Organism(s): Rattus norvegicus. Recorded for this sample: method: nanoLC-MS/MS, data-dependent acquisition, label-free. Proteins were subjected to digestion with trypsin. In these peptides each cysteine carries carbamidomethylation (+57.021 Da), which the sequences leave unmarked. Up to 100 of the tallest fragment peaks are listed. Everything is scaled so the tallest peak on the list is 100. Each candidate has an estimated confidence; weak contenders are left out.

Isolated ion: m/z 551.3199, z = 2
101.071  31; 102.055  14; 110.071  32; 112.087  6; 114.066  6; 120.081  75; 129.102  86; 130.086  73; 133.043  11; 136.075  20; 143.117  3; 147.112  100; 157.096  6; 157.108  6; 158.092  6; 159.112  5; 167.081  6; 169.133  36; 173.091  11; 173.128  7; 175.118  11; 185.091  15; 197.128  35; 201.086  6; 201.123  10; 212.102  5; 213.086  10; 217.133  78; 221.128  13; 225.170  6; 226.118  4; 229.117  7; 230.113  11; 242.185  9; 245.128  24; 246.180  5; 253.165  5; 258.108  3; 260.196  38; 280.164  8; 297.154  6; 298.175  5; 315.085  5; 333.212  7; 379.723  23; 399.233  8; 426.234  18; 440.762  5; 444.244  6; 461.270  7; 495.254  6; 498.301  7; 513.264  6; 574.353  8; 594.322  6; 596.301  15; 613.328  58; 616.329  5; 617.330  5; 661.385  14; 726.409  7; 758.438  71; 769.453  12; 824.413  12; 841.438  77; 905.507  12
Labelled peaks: 101.071 [Imm-Q], 120.081 [Imm-F], 129.102 [y1-H2O], 130.086 [y1-NH3], 147.112 [y1], 169.133 [a2], 197.128 [b2], 246.180 [y2], 280.164 [int(PSI-H2O)], 298.175 [int(PSI)], 333.212 [y3], 379.723 [y7 2+], 426.234 [int(PSIQ)], 444.244 [y4-NH3], 461.270 [y4], 513.264 [int(PSIQS)], 574.353 [y5], 661.385 [y6], 758.438 [y7], 905.507 [y8]
Leading candidate: VPFPSIQSVK (high)
PTMs: none | Molecular formula: C52H84N12O14 | Error: +2.0 ppm | Matched intensity: 50% | Cleavages seen: 8 of 9 | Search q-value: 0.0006 | Species: Rattus norvegicus | Observed mass: 1100.625 Da | Residues whose order the peaks leave open: V1-P2